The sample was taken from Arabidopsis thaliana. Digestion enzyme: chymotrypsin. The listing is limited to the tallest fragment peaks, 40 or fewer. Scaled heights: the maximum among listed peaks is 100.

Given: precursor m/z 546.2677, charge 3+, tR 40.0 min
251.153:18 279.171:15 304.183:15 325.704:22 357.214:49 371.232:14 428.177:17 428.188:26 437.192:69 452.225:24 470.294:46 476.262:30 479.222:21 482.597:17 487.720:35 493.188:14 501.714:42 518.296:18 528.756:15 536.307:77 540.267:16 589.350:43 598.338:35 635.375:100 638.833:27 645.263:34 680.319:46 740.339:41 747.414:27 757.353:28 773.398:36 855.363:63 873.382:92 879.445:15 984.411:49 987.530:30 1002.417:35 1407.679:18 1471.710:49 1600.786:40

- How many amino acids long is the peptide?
  13 residues in total.

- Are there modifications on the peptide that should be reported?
  Yes, it carries trioxidation on C6.

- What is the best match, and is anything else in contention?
  EVKHLC(triox)DEVEKIF
Match confidence: probable

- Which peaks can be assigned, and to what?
  internal-HL at 251.153, y2 at 279.171, b5++ at 304.183, b3 at 357.214, internal-EKI at 371.232, b7-H2O++ at 428.188, b7++ at 437.192, internal-VEKI at 470.294, b4-H2O at 476.262, b8++ at 501.714, y4-H2O at 518.296, y4 at 536.307, prec-H2O+++ at 540.267, b5-H2O at 589.350, y5 at 635.375, b6-H2O at 740.339, b7-H2O at 855.363, b7 at 873.382, y7 at 879.445, b8-H2O at 984.411, b8 at 1002.417, b12 at 1471.710

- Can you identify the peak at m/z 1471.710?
  The signal at m/z 1471.710 is annotated b12: the first 12 residues (EVKHLCDEVEKI), charge 1+.

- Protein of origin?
  Serine/threonine-protein phosphatase BSU1 (BSU1, Q9LR78), residues 480 to 492; it is shared, with other genes numbering 1.